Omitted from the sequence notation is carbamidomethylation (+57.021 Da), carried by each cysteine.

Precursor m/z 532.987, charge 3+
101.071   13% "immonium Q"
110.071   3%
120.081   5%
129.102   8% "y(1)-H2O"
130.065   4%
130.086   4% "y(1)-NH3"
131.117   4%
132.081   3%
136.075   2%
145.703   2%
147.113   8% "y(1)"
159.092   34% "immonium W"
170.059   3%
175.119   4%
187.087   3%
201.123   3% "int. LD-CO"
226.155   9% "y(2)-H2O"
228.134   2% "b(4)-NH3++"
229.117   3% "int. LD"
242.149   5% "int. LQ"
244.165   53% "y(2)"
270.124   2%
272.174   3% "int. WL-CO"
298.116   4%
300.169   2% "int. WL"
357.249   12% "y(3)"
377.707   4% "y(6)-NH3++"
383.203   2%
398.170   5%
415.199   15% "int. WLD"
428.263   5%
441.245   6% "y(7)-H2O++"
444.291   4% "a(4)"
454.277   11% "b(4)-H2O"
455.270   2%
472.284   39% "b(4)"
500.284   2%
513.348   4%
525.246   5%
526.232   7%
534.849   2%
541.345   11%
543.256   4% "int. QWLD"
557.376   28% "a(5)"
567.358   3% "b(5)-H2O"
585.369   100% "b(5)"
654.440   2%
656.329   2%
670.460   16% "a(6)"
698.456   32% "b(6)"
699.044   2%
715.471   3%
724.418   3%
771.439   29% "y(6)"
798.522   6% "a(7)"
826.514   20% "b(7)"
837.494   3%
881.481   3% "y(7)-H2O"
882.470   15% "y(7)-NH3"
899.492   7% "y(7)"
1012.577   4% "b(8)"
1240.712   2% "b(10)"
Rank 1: RITTLLQWLDLPK
Conf.: 99%
Calculated mass: 1595.9399 Da
Matched intensity: 84%
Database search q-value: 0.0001
Neutral mass: 1595.939 Da

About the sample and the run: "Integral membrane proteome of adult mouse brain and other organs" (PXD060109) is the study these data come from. The sample was sourced from Mus musculus. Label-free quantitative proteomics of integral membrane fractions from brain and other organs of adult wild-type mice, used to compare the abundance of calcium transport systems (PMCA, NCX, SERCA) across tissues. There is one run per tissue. Conditions of this sample: genotype: wild type; material: kidney; extract: integral membrane fraction (carbonate-extracted); time: adult. Protease for the digest: trypsin.